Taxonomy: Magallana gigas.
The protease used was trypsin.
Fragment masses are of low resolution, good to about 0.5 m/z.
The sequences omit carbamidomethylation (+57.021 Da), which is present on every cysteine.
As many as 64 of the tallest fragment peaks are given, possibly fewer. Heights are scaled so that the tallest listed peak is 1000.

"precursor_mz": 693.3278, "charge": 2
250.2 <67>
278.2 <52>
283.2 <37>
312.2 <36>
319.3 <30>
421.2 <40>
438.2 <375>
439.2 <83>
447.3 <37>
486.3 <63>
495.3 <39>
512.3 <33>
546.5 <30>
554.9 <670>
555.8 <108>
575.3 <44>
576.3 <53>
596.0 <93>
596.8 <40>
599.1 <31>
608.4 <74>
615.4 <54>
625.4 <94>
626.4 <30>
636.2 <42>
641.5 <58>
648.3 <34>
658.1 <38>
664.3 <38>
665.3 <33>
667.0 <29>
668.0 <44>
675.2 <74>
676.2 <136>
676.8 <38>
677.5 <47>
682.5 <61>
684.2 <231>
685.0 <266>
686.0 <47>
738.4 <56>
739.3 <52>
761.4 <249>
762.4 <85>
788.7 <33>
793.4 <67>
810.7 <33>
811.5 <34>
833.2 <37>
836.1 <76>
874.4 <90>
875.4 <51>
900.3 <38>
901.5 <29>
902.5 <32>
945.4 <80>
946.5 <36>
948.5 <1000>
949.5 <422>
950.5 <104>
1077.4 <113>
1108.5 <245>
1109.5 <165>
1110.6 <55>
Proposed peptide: NYCPIYNTAAAK
Reliability: 90%
Molecular formula: C61H92N16O19S | Theoretical neutral mass: 1384.6445 Da | Mass error: -2.5 ppm | Explained intensity: 54% | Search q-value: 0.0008 | Protein: Novel STAND NTPase 3 domain-containing protein (A0A8W8N5I3) | Order not fixed by the main ion series: N1-Y2, P4-I5, N7-K12
Peak labels: y(6) (575.3), y(7) (738.4), y(9) (948.5), y(10) (1108.5), y(10)++ (554.9), b(2) (278.2), b(3) (438.2), b(5) (648.3), b(6) (811.5), b(3)-NH3 (421.2), b(6)-H2O (793.4), a(2) (250.2), precursor-H2O++ (684.2), b(3) 13C (439.2), y(9) 13C (949.5), y(10) 13C (1109.5)